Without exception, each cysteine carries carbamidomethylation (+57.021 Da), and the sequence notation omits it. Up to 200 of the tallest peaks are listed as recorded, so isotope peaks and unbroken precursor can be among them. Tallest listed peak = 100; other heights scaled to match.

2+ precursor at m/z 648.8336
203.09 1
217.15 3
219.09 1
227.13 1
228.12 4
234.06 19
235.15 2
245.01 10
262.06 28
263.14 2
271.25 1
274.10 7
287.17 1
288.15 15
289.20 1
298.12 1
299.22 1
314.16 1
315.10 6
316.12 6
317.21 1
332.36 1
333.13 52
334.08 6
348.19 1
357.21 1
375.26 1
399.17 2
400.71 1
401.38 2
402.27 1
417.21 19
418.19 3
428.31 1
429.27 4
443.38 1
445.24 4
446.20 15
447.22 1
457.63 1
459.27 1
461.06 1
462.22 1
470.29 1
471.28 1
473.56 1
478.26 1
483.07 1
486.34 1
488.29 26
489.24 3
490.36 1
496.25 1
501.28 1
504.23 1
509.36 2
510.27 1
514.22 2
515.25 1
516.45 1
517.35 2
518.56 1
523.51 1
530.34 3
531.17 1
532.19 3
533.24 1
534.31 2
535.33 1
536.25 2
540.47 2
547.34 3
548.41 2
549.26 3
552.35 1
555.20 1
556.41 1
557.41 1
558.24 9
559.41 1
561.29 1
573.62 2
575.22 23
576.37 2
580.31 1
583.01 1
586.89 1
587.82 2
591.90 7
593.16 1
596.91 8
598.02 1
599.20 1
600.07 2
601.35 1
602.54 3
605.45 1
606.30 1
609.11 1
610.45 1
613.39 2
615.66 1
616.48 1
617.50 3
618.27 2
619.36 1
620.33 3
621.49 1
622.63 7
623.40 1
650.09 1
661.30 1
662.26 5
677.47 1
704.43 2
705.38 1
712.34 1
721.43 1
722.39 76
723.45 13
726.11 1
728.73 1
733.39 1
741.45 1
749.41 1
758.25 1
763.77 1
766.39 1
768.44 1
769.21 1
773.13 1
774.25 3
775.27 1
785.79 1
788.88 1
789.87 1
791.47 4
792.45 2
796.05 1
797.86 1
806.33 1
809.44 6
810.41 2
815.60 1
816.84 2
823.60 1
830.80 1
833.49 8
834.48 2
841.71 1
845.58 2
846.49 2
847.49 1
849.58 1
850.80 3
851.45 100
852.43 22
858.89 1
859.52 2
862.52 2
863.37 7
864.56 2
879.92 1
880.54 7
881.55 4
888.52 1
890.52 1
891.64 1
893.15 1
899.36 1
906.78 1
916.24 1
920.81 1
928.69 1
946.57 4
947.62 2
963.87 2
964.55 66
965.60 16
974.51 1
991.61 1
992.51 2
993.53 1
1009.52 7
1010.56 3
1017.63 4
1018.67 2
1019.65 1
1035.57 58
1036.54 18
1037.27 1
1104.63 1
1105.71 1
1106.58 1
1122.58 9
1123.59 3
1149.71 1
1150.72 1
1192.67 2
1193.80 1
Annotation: 288.15: y2+, 417.21: y3+, 488.29: y4+, 722.39: y6+, 851.45: y7+, 964.55: y8+, 1035.57: y9+, 591.90: y10++, 262.06: b2+, 333.13: b3+, 446.20: b4+, 575.22: b5+, 662.26: b6+, 809.44: b7+, 880.54: b8+, 1009.52: b9+, 1122.58: b10+, 399.17: y3-H2O+, 833.49: y7-H2O+, 946.57: y8-H2O+, 1017.63: y9-H2O+, 245.01: b2-NH3+, 315.10: b3-H2O+, 316.12: b3-NH3+, 429.27: b4-NH3+, 558.24: b5-NH3+, 791.47: b7-H2O+, 863.37: b8-NH3+, 992.51: b9-NH3+, 234.06: a2+, 547.34: a5+, 447.22: b4+ isotope, 489.24: y4+ isotope, 559.41: b5-NH3+ isotope, 576.37: b5+ isotope, 723.45: y6+ isotope, 810.41: b7+ isotope, 852.43: y7+ isotope, 864.56: b8-NH3+ isotope, 881.55: b8+ isotope, 947.62: y8-H2O+ isotope, 965.60: y8+ isotope, 993.53: b9-NH3+ isotope, 1010.56: b9+ isotope, 1018.67: y9-H2O+ isotope, 1036.54: y9+ isotope, 1123.59: b10+ isotope
ID: NFALESFAEIR - 99%
Chemical formula: C59H89N15O18 | Theoretical neutral mass: 1295.6510 Da | Mass error: +1.3 ppm | Explained intensity: 76% | Bond coverage: 10 of 10 | Organism: Mesomycoplasma hyopneumoniae

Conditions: The study's record names Mesomycoplasma hyopneumoniae 232 and Mycoplasma feriruminatoris. The sample: strain: 232; material: cells; medium: Hayflick medium without glucose with 0.5% sodium pyruvate; time: 48 h growth. Digestion protease: trypsin. Run on LTQ Orbitrap Velos, fragmented with CID. Low-resolution MS/MS; allow 0.5 m/z on fragment masses.